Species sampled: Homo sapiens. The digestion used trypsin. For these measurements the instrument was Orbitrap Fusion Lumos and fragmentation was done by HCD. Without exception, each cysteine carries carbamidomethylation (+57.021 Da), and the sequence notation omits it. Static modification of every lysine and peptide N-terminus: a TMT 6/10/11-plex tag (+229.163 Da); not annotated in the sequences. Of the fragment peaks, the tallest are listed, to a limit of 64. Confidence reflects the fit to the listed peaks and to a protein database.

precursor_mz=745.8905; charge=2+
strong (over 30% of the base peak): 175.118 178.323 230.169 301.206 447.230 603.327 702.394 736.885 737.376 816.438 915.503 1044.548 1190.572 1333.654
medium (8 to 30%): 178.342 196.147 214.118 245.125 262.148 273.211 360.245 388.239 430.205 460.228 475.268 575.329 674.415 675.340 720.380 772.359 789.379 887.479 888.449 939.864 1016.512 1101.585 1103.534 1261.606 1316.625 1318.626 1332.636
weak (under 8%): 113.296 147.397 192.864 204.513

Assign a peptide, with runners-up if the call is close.
ASSQVNVEGQSR
How sure: very high, 99%

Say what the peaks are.
m/z 175.118: y1 +R
m/z 262.148: y2 +S
m/z 447.230: y4 +GQ
m/z 675.340: y6 +VE
m/z 789.379: y7 +N
m/z 888.449: y8 +V
m/z 1016.512: y9 +Q
m/z 1103.534: y10 +S
m/z 1190.572: y11 +S
m/z 301.206: b1 +A
m/z 388.239: b2 +S
m/z 475.268: b3 +S
m/z 603.327: b4 +Q
m/z 702.394: b5 +V
m/z 816.438: b6 +N
m/z 915.503: b7 +V
m/z 1044.548: b8 +E
m/z 245.125: y2-NH3
m/z 430.205: y4-NH3
m/z 772.359: y7-NH3
m/z 273.211: a1
m/z 360.245: a2
m/z 575.329: a4
m/z 736.885: parent-H2O^2
m/z 737.376: parent-NH3^2
m/z 214.118: internal VN
m/z 230.169: tag ion

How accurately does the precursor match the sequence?
The error is -1.6 ppm, given a calculated m/z of 745.8917.